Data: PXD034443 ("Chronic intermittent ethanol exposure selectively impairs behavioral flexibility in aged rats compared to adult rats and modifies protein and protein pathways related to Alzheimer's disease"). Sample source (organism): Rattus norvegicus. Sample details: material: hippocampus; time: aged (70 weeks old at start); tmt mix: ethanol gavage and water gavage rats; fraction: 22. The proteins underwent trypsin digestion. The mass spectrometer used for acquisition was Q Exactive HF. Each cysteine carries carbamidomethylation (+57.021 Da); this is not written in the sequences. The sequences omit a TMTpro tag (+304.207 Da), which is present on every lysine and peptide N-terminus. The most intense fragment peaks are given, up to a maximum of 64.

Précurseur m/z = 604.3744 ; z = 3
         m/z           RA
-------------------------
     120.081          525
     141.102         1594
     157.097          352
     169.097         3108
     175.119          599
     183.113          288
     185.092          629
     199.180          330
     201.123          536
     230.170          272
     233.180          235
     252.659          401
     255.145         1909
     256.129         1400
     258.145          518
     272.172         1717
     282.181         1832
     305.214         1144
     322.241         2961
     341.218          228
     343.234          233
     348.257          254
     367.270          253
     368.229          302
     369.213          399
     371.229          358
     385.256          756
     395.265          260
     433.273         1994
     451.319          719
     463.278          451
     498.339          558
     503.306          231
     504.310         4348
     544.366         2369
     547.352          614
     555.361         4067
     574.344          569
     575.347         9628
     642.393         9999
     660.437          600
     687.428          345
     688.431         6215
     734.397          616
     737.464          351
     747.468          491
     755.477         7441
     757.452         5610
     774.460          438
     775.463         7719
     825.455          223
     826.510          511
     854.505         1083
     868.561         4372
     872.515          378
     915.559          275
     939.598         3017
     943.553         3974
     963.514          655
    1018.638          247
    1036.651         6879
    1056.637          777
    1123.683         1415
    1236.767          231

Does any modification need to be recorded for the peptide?
No.

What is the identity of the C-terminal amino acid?
It is arginine (R).

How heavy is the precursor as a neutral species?
The m/z less the proton mass (1.00728), all multiplied by 3, is 1810.101 Da.

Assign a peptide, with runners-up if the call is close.
QAALSPALLSGLLPR - secure, 99%

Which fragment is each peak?
141.102 [int PA-CO], 157.097 [int SP-CO], 169.097 [int PA], 175.119 [y1], 183.113 [int LS-H2O], 185.092 [int SP], 201.123 [int LS], 255.145 [y2-NH3], 256.129 [int SPA], 258.145 [int LSG], 272.172 [y2], 282.181 [int PAL], 305.214 [whole tag], 368.229 [y3-NH3], 369.213 [int ALSP], 371.229 [int LLSG], 385.256 [y3], 395.265 [int PALL], 433.273 [b1], 498.339 [y4], 504.310 [b2], 547.352 [a3], 555.361 [y5], 575.347 [b3], 642.393 [y6], 660.437 [a4], 688.431 [b4], 737.464 [y7-H2O], 747.468 [a5], 755.477 [y7], 757.452 [b5-H2O], 775.463 [b5], 854.505 [b6-H2O], 868.561 [y8], 872.515 [b6], 915.559 [a7], 939.598 [y9], 943.553 [b7], 1018.638 [y10-H2O], 1036.651 [y10], 1056.637 [b8], 1123.683 [y11], 1236.767 [y12]

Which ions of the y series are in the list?
y1, y2, y3, y4, y5, y6, y7, y8, y9, y10, y11 and y12.

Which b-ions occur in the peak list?
b1, b2, b3, b4, b5, b6, b7 and b8.

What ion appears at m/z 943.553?
The signal at m/z 943.553 is annotated b7: the first 7 residues (QAALSPA), charge 1+.

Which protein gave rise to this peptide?
DENN domain containing 1A (Dennd1a, A0ABK0LPF5), residues 841 to 855.